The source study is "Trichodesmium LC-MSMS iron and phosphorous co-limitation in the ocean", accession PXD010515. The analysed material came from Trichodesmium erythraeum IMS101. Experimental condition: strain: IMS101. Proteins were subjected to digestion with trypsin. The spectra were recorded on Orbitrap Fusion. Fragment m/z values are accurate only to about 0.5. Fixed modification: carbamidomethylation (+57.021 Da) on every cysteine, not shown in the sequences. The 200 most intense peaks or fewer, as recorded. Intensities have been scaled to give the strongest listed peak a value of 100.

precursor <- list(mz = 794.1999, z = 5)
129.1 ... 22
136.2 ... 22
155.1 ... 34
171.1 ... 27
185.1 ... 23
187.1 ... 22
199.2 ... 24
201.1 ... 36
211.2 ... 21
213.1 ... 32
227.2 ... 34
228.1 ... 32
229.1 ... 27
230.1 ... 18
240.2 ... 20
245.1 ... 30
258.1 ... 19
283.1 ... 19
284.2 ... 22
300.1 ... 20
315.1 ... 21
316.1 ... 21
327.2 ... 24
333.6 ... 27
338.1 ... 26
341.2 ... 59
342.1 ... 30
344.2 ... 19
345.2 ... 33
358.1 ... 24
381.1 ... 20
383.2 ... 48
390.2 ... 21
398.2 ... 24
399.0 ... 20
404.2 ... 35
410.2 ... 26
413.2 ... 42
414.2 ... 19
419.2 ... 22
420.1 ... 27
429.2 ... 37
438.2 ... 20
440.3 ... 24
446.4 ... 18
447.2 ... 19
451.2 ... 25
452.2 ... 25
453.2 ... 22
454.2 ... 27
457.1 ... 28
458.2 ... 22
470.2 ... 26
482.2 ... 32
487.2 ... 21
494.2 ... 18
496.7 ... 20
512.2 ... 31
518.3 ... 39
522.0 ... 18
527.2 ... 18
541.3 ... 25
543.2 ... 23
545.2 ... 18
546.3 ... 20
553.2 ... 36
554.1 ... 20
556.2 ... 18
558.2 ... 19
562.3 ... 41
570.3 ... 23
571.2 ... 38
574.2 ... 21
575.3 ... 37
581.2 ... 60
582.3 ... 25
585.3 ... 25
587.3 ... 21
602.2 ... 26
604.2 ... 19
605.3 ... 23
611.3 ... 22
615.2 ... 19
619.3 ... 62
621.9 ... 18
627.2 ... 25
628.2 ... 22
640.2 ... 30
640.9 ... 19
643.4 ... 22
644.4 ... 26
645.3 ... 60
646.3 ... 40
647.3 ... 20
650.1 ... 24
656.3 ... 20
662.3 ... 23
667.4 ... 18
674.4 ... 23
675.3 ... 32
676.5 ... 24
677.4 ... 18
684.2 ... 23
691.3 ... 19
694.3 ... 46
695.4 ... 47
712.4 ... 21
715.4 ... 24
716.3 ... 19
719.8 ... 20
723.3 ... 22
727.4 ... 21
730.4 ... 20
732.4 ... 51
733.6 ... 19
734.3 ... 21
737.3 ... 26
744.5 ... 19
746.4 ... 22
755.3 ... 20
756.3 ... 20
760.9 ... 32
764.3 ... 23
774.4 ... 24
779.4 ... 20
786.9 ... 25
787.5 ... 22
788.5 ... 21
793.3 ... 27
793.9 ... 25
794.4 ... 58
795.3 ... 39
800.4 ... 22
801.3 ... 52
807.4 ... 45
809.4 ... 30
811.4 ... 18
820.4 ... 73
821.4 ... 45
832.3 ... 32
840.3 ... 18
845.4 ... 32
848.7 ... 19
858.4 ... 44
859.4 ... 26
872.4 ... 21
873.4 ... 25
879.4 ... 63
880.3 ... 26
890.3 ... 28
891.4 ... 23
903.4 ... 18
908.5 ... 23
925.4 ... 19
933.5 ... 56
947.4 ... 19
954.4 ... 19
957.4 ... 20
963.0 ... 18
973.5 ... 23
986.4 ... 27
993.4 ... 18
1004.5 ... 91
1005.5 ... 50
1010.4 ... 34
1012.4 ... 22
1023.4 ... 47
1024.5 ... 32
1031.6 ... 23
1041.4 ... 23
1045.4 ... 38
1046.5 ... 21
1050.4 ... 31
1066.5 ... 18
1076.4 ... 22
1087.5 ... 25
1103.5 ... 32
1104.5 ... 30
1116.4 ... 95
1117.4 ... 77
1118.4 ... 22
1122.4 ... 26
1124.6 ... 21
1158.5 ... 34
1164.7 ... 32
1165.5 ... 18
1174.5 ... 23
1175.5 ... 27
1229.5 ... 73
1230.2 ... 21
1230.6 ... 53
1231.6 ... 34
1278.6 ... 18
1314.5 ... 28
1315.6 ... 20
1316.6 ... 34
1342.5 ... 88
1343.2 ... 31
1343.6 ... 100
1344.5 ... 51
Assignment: LSHDQLLTDPDEAVQFVEQTQVDALAVAIGTSHGAYK (90%)
Modifications: none | Formula: C174H272N46O60 | Bond coverage: 16 of 36 | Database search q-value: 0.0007 | Source protein: Fructose-1,6-bisphosphate aldolase (Tery_4099, Q10XB7) | Residues whose order the peaks leave open: L1-S2, P10-L25, G30-T31, G34-K37
Peak labels: 201.1 (b2), 227.2 (b4²⁺), 338.1 (b3), 404.2 (b7²⁺), 438.2 (y4), 512.2 (b9²⁺), 558.2 (y5-NH3), 575.3 (y5), 581.2 (b5), 582.3 (b5 iso1), 662.3 (y6), 694.3 (b6), 807.4 (b7), 820.4 (y8), 821.4 (y8 iso1), 908.5 (b8), 933.5 (y9), 1004.5 (y10), 1005.5 (y10 iso1), 1023.4 (b9), 1024.5 (b9 iso1), 1103.5 (y11), 1174.5 (y12)